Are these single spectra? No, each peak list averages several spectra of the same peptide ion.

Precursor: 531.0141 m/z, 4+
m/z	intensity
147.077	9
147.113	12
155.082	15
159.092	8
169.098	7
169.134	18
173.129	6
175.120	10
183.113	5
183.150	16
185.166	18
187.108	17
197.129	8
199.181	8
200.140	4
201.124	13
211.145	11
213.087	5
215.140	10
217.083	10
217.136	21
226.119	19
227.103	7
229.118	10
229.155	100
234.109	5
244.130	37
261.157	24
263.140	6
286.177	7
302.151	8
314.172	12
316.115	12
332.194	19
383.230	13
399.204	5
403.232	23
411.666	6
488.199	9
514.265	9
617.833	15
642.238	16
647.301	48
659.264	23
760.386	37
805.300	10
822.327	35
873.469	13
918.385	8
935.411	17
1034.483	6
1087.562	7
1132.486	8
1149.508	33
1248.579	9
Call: KDEDGNYLVDVILDEAANK, probability 99%
Mods: none
Molecular formula: C91H145N23O35
Explained intensity: 57%
Bonds covered: 14 of 18
Protein: 6-phosphogluconate dehydrogenase, decarboxylating (gnd, P00350)
Residues: 242-260
Taxon: Escherichia coli
Residues whose order the peaks leave open: K1-D2, E3-D4, G5-N6, D14-E15
Ions assigned:
- 147.113: y1
- 261.157: y2
- 332.194: y3
- 403.232: y4
- 647.301: y6
- 760.386: y7
- 873.469: y8
- 1087.562: y10
- 244.130: b2
- 488.199: b4
- 659.264: b6
- 822.327: b7
- 411.666: b7++
- 935.411: b8
- 1034.483: b9
- 1149.508: b10
- 1248.579: b11
- 514.265: y5-H2O
- 226.119: b2-H2O
- 227.103: b2-NH3
- 642.238: b6-NH3
- 805.300: b7-NH3
- 918.385: b8-NH3
- 1132.486: b10-NH3
- 201.124: LD-CO internal
- 229.118: LD internal
- 314.172: VDV internal
- 316.115: DEA internal

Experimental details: Derived from Escherichia coli. Peptides were fragmented with HCD.